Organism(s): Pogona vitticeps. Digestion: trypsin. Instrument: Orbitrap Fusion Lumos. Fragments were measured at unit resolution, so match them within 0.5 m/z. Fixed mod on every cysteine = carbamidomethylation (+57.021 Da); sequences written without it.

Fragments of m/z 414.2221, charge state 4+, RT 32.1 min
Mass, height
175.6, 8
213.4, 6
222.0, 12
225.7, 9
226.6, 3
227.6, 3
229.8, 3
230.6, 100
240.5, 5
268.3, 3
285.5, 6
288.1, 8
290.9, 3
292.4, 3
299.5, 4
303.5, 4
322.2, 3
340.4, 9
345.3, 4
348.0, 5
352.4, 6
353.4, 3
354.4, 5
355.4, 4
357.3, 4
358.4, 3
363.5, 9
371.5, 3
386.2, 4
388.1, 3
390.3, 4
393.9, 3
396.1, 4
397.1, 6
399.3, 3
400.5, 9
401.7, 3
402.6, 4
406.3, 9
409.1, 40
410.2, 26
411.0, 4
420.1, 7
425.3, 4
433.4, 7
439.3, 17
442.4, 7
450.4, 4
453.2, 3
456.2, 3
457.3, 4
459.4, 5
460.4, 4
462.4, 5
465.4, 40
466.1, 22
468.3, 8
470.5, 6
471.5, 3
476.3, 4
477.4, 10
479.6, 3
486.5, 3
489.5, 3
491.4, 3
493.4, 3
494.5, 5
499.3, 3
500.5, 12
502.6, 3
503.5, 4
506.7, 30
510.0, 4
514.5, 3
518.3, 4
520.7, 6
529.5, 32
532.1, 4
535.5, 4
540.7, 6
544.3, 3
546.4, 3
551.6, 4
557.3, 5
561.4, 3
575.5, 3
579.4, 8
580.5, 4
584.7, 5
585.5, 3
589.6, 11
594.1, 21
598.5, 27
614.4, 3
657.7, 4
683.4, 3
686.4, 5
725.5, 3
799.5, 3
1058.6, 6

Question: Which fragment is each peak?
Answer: y(5)^2+ at 363.5 | y(7)^2+ +DL at 477.4 | b(5) at 614.4 | b(7)^2+ +SD at 409.1 | b(8)^2+ +L at 465.4 | b(10)-18^2+ at 598.5

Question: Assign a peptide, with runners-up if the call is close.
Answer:
1. GFRRPSDLRQHER, probable

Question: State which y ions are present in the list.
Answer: y5 and y7.

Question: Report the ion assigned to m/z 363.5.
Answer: You are looking at y(5)^2+ at m/z 363.5, which corresponds to the last 5 residues (RQHER), charge 2+.